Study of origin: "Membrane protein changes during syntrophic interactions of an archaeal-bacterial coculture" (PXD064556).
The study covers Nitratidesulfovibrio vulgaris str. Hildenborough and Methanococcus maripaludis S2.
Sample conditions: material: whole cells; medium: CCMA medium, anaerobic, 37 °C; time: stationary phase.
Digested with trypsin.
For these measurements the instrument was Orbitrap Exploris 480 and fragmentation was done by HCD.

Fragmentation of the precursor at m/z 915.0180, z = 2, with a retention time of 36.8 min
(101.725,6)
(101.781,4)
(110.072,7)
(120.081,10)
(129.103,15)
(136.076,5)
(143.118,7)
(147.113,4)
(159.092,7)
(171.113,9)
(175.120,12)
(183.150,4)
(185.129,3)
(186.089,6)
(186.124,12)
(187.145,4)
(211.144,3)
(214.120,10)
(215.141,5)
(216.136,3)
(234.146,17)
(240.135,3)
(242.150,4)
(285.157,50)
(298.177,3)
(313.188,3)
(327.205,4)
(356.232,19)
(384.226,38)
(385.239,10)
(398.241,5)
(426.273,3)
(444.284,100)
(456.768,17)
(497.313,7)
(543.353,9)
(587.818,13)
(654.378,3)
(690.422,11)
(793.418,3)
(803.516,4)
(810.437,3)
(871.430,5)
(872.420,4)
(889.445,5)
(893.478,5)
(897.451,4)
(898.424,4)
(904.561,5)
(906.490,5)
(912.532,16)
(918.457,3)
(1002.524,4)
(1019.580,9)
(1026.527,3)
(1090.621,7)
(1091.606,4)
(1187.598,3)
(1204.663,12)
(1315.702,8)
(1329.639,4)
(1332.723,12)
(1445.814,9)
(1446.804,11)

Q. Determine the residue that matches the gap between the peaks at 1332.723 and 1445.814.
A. Gap: 113.091 | Match: leucine or isoleucine (L/I) | Residue mass: 113.084

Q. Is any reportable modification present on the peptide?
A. Modifications to report: none.

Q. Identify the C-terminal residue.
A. K, that is, lysine.

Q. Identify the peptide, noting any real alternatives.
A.
* AVNVIQNADTIFVPISK, confident, 99%

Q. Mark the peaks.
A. {"imm(F)": 120.081, "y1-H2O": 129.103, "a2": 143.118, "y1": 147.113, "b2": 171.113, "int. PI-CO": 183.150, "int. NA": 186.089, "int. VN-CO": 186.124, "int. TI-CO": 187.145, "int. PI": 211.144, "int. VN": 214.120, "int. TI": 215.141, "y2-H2O": 216.136, "y2": 234.146, "int. IQ": 242.150, "b3": 285.157, "int. PIS": 298.177, "int. VNV": 313.188, "int. NVI": 327.205, "a4": 356.232, "b4": 384.226, "y4-H2O": 426.273, "y4": 444.284, "b5": 497.313, "y5": 543.353, "y6": 690.422, "b8-NH3": 793.418, "y8": 904.561, "y9": 1019.580, "b10": 1026.527, "y10": 1090.621, "y11": 1204.663, "y12-NH3": 1315.702, "y12": 1332.723, "y13": 1445.814}

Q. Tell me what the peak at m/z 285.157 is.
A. What appears at m/z 285.157 is b3, namely the first 3 residues (AVN), charge 1+.

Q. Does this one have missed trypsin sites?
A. No missed cleavages.

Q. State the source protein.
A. Precorrin-2 C-20 methyltransferase (cbiL, Q6M0F2, Methanococcus maripaludis), residues 22 to 38.

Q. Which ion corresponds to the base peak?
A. Ion y4 is the peak at m/z 444.284: the last 4 residues (PISK), charge 1+.